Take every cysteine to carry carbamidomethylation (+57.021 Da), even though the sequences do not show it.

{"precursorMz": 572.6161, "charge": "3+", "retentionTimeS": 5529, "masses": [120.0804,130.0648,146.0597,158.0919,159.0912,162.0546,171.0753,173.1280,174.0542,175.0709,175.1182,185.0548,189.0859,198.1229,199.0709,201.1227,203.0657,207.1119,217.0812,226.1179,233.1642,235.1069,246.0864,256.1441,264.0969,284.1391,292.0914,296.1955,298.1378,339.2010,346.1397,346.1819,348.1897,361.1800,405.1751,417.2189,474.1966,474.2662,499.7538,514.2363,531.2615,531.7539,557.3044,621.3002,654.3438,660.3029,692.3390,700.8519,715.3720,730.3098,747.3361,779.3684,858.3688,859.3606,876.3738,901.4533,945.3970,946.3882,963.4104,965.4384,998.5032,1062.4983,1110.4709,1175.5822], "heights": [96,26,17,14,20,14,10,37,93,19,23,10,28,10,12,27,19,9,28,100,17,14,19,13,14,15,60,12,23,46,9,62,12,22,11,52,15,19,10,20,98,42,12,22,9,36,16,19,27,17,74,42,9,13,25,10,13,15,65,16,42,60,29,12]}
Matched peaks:
| m/z | ion |
|---|---|
| 158.0919 | y1-NH3 |
| 159.0912 | immonium W |
| 175.0709 | a2 |
| 175.1182 | y1 |
| 185.0548 | b2-H2O |
| 203.0657 | b2 |
| 298.1378 | b3-H2O |
| 339.2010 | internal-LPQ |
| 361.1800 | y3 |
| 474.2662 | y4 |
| 499.7538 | y9-CH4SO^2 |
| 531.7539 | y9^2 |
| 557.3044 | y5-CH4SO |
| 621.3002 | y5 |
| 654.3438 | b6 |
| 692.3390 | y6 |
| 700.8519 | y12^2 |
| 715.3720 | y7-CH4SO |
| 779.3684 | y7 |
| 901.4533 | y8-CH4SO |
| 965.4384 | y8 |
| 998.5032 | y9-CH4SO |
| 1062.4983 | y9 |
| 1175.5822 | y10 |
Proposed sequence: DSLPQLPWSAM(ox)LGER [0.99]
Mods: oxidation on M11
Monoisotopic mass: 1714.8349 Da
Precursor error: -4.9 ppm
Intensity explained: 31%
Cleavages seen: 11 of 14
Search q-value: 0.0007
Protein match: Uncharacterized protein (NVIE_002990, A0A060HFY2)
Position in protein: 94-108
Observed mass: 1714.826 Da
Order not shown by the fragments: D1-S2, P4-Q5, G13-E14

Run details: Sample: Nitrososphaera viennensis EN76. Proteolytic enzyme: trypsin. Precursors were fragmented using HCD; instrument: Q Exactive HF.